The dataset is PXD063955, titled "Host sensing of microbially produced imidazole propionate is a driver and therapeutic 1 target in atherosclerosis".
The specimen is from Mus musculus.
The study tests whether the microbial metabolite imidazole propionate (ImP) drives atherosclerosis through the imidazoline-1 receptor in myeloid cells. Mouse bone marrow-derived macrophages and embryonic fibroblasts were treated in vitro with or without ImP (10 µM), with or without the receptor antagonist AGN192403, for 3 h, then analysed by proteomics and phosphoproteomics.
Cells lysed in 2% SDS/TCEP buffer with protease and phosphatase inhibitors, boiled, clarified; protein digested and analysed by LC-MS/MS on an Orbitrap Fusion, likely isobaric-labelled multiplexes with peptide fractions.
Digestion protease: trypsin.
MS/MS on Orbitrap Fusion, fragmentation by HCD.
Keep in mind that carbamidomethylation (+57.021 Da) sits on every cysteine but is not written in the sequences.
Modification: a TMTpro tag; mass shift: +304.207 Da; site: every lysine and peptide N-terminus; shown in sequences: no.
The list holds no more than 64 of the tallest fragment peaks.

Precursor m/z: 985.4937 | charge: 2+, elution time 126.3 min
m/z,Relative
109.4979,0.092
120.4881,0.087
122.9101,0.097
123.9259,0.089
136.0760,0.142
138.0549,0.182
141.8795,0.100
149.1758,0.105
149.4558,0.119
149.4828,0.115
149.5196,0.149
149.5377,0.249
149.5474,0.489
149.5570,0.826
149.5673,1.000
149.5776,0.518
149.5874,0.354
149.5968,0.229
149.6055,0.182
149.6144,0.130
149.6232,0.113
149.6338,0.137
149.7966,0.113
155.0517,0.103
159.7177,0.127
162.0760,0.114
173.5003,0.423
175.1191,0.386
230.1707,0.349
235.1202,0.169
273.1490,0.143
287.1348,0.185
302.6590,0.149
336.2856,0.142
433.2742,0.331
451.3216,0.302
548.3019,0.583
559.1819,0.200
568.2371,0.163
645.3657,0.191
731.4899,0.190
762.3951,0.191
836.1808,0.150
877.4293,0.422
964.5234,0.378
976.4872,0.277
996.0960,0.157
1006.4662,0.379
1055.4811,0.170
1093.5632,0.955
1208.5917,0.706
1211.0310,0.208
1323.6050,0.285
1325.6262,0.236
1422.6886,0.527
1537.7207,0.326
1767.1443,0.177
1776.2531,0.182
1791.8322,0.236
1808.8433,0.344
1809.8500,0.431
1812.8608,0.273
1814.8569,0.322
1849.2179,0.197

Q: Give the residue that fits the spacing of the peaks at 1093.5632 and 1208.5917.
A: Peak-to-peak difference 115.0285; matches aspartate (D), residue mass 115.0269.

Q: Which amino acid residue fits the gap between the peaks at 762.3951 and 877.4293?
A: The gap is 115.0342, which matches aspartate (D), residue mass 115.0269.

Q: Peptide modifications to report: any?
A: No.

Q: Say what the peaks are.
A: {"175.1191": "y1", "645.3657": "y6", "964.5234": "y9", "1093.5632": "y10", "1208.5917": "y11", "1323.6050": "y12", "1422.6886": "y13", "1537.7207": "y14", "433.2742": "b1", "548.3019": "b2", "762.3951": "b4", "877.4293": "b5", "1006.4662": "b6", "1325.6262": "b9", "976.4872": "precursor-H2O++", "287.1348": "internal SQA", "136.0760": "Imm-Y"}

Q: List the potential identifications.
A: QDVDDEYGVSQALAR, firm, 99%

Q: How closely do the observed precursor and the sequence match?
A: The calculated m/z comes out at 985.4929, for an error of +0.8 ppm.